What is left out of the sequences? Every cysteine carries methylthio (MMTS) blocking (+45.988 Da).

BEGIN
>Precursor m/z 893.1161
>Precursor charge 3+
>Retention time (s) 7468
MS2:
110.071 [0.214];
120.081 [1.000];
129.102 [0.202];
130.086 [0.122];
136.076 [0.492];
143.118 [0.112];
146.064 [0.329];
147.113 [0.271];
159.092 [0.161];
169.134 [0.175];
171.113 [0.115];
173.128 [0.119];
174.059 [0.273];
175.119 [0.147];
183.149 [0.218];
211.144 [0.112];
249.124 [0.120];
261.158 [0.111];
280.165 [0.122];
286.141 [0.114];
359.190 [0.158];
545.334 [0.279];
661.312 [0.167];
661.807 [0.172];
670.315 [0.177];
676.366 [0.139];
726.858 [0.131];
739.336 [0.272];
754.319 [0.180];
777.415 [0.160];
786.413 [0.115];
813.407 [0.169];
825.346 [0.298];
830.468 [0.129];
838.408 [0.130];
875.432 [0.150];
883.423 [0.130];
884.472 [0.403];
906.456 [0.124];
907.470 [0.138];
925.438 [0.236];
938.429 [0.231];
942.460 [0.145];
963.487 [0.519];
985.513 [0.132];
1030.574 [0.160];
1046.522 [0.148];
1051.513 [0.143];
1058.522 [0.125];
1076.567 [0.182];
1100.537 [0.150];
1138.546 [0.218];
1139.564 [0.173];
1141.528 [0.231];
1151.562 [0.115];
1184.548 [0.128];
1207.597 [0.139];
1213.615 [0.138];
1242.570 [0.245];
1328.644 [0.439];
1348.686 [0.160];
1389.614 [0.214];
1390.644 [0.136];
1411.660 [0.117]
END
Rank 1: GLQVVEHACSVTSLMLGETMPSITK, 90%
Modified residues: only the fixed ones; Chemical formula: C113H193N29O37S4; Monoisotopic mass: 2676.2995 Da; Precursor mass error: +10.1 ppm; Share of listed intensity explained: 23%; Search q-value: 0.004; Residues the ladder does not order: G1-L2, Q3-L14, P21-T24
Marked peaks: imm H at 110.071; y1-H2O at 129.102; y1-NH3 at 130.086; a2 at 143.118; y1 at 147.113; b2 at 171.113; y5 at 545.334; b13-H2O++ at 670.315; y6 at 676.366; b14-H2O++ at 726.858; y7 at 777.415; y8 at 906.456; y9 at 963.487; y10 at 1076.567; y11 at 1207.597
Probably co-isolated: AIEREDVETGLDPLSLLATECVEK, charge 3, m/z 892.78; its peaks: b7 at 813.407; y7 at 825.346; y8 at 938.429; y9 at 1051.513; y10 at 1138.546; y12 at 1348.686

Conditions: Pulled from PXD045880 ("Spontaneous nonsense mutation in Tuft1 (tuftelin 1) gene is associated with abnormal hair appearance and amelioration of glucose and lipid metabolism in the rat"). Taxon: Rattus norvegicus. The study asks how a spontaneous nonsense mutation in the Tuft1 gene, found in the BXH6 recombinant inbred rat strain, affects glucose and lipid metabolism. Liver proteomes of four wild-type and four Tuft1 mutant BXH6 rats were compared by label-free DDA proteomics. Conditions of this sample: strain: BXH6 recombinant inbred; material: liver; genotype: wild type. Peptides were generated by digestion with trypsin. MS/MS on Orbitrap Exploris 480, fragmentation by HCD.